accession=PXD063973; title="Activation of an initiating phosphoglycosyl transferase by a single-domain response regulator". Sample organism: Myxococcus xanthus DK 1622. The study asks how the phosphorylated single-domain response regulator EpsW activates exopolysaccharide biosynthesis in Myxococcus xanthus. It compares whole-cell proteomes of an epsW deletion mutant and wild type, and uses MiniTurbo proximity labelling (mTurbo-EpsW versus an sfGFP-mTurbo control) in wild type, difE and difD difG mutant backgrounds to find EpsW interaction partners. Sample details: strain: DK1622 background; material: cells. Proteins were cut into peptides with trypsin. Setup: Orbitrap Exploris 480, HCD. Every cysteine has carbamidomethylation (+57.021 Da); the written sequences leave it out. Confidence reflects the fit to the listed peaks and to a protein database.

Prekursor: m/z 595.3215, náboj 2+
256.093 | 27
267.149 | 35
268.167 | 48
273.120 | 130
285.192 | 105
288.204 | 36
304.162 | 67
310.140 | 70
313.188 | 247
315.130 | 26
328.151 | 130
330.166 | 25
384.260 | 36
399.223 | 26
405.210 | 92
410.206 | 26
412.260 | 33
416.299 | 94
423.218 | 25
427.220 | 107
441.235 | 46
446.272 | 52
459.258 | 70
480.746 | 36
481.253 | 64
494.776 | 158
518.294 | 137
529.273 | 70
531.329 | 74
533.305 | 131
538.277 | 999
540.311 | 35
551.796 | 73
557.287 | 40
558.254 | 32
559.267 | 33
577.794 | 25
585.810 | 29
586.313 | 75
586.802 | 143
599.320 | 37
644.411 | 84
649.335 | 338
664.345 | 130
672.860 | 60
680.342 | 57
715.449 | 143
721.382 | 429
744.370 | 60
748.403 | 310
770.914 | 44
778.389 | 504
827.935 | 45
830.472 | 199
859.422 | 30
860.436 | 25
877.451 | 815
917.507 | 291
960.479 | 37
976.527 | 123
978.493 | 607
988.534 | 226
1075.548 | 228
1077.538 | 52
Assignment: GGVVVNMSSIAR (prob. 98%)
Modified residues: none
Formula: C49H88N16O16S
Theoretical neutral mass: 1188.6285 Da
Mass error: -0.0 ppm
Explained intensity: 27%
Bonds covered: 6 of 11
Protein match: Oxidoreductase, short chain dehydrogenase/reductase family (MXAN_0211, Q1DFT0)
Taxon: Myxococcus xanthus
Measured neutral mass: 1188.628 Da
Stretches of unproven order: G1-V3, S9-R12
Fragment matches: 877.45 y8, 778.39 y7, 313.19 b4, 533.31 y5, 664.35 y6, 976.53 y9, 285.19 a4, 586.31 prec-H2O 2+, 744.37 b8, 446.27 y4, 384.26 a5, 412.26 b5, 860.44 y8-NH3
Probably co-isolated: IPTEVMLTER, charge 2, m/z 594.82; its peaks: 304.16 y2, 405.21 y3, 441.24 b4, 518.29 y4, 649.34 y5, 748.40 y6, 978.49 y8, 1075.55 y9